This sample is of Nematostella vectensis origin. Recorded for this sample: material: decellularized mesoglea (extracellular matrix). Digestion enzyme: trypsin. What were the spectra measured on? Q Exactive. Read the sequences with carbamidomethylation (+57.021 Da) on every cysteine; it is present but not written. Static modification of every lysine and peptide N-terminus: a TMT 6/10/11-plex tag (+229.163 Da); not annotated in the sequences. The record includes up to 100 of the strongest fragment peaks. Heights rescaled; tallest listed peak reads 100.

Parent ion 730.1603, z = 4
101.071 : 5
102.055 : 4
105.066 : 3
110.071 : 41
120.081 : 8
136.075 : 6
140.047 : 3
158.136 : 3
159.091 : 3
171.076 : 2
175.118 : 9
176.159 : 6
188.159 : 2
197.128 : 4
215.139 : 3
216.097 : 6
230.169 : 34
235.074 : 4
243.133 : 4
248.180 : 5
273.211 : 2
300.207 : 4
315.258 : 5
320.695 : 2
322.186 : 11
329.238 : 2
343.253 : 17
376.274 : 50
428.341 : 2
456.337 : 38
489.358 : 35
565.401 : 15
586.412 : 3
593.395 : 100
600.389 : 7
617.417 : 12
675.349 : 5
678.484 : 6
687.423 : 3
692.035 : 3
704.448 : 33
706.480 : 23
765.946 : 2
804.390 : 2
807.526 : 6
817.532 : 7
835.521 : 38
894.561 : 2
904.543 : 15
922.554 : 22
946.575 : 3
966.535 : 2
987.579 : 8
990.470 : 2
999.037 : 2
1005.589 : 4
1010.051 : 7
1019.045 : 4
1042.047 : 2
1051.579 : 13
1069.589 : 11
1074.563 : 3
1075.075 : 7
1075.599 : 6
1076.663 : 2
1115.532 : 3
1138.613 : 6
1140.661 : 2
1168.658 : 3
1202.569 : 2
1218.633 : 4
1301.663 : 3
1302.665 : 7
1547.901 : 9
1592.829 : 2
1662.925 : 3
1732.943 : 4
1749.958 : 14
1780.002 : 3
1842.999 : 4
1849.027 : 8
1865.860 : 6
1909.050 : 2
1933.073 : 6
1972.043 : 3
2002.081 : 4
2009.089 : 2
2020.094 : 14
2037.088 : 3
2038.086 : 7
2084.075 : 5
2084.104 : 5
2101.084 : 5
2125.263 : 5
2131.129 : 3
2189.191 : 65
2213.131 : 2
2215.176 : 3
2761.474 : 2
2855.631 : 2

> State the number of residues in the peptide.
A total of 19 residues.

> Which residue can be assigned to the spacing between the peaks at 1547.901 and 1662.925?
The interval measures 115.024 and matches aspartate (D), residue mass 115.027.

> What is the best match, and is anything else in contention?
IIHLESM(+15.99)VSDKDEEISQLK (very strong)

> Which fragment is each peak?
101.07 → Imm-Q
102.06 → Imm-E
110.07 → Imm-H
215.14 → internal LE-CO
216.10 → internal SQ
230.17 → whole tag
235.07 → internal SM(+15.99)
243.13 → internal LE
315.26 → a1
343.25 → b1
376.27 → y1
428.34 → a2
456.34 → b2
489.36 → y2
565.40 → a3
593.40 → b3
600.39 → y3-NH3
617.42 → y3
675.35 → internal SDKD
678.48 → a4
687.42 → y4-NH3
704.45 → y4
706.48 → b4
765.95 → y9-NH3++
807.53 → a5
817.53 → y5
835.52 → b5
894.56 → a6
904.54 → b6-H2O
922.55 → b6
946.58 → y6
1005.59 → b7-CH4SO
1010.05 → y14-CH4SO++
1042.05 → y14++
1051.58 → b7-H2O
1069.59 → b7
1140.66 → a8
1168.66 → b8
1547.90 → y9
1662.93 → y10
1732.94 → y11-NH3
1749.96 → y11
1843.00 → b12
1849.03 → y12
1972.04 → b13
2037.09 → b14-CH4SO
2101.08 → b14

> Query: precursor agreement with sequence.
Calc. m/z 730.1594, error +1.2 ppm.

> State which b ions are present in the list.
b1, b2, b3, b4, b5, b6, b7, b8, b12, b13 and b14.

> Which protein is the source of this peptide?
WH1 domain-containing protein (NEMVEDRAFT_v1g91920, A7RSE6), residues 267 to 285.